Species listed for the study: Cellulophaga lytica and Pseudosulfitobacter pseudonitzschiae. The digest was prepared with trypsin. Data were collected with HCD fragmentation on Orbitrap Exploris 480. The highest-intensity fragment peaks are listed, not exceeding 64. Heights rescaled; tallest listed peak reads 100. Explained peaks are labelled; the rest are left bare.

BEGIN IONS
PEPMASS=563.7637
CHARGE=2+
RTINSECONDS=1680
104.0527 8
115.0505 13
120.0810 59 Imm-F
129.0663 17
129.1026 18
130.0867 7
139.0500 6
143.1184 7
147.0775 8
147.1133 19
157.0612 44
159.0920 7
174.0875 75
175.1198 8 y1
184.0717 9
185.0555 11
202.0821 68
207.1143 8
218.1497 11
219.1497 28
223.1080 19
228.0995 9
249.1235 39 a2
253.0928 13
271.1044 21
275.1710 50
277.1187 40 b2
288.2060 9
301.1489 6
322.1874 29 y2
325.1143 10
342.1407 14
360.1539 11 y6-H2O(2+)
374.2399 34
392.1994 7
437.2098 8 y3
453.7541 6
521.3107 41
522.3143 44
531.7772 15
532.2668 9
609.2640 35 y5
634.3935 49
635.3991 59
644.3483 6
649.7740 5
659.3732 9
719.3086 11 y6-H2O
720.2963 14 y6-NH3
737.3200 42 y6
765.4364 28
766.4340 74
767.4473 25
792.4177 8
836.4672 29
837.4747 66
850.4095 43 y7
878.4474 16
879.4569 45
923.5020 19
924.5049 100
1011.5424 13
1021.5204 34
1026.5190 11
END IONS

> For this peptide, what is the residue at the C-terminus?
Arginine (R)

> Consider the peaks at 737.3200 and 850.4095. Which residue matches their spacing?
The gap equals 113.0895 and corresponds to leucine or isoleucine (L/I), which has a residue mass of 113.0841.

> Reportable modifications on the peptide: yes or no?
No.

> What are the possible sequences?
FEIQGDDFR
Assignment confidence: 99%
Further peaks fit a co-eluting peptide: NSSAMLFVGAK, charge 2, m/z 562.79; its peaks: 147.1133 -> y1 | 202.0821 -> b2 | 218.1497 -> y2 | 275.1710 -> y3 | 374.2399 -> y4 | 521.3107 -> y5 | 634.3935 -> y6 | 765.4364 -> y7 | 836.4672 -> y8 | 923.5020 -> y9